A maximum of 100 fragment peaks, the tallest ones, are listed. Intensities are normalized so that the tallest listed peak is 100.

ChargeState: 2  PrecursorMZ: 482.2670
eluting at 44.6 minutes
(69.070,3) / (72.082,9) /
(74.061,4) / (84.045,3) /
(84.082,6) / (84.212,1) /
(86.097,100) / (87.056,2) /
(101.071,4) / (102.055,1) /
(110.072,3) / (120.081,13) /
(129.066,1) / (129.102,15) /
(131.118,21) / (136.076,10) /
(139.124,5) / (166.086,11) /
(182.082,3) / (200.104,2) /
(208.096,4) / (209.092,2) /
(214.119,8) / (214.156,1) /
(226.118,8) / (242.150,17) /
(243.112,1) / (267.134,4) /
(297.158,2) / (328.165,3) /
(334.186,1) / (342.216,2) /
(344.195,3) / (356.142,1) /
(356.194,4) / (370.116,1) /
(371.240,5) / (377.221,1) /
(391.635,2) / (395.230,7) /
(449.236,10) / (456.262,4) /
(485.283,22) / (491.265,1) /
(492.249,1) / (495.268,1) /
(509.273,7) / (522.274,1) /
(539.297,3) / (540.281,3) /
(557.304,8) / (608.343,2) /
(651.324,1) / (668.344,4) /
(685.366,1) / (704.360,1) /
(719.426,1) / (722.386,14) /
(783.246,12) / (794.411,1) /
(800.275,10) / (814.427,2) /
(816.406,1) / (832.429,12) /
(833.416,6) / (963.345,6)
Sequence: IQNVNKTF [99%]
Modifications: none
Error: +1.0 ppm
Matched intensity: 57%
Bond coverage: 6 of 7
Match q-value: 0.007
Protein: Abnormal spindle-like microcephaly-associated protein (ASPM, Q8IZT6)
Protein's organism: Homo sapiens
Measured neutral mass: 962.519 Da
Ions assigned:
72.082	immonium V
74.061	immonium T
84.045	immonium Q-NH3
84.082	immonium K-NH3
86.097	immonium L/I
87.056	immonium N
101.071	immonium Q
120.081	immonium F
166.086	y1
214.119	int. NV
214.156	a2
242.150	b2
267.134	y2
328.165	int. NVN
342.216	int. VNK
344.195	int. NKT
356.194	b3
377.221	y3-H2O
395.230	y3
491.265	y4-H2O
492.249	y4-NH3
509.273	y4
608.343	y5
722.386	y6
832.429	y7-H2O
833.416	y7-NH3

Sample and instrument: The material is from Homo sapiens. Experimental condition: extract: MHC class I immunoprecipitated peptides. Measurement was carried out with no protease digestion. Spectra from orbitrap.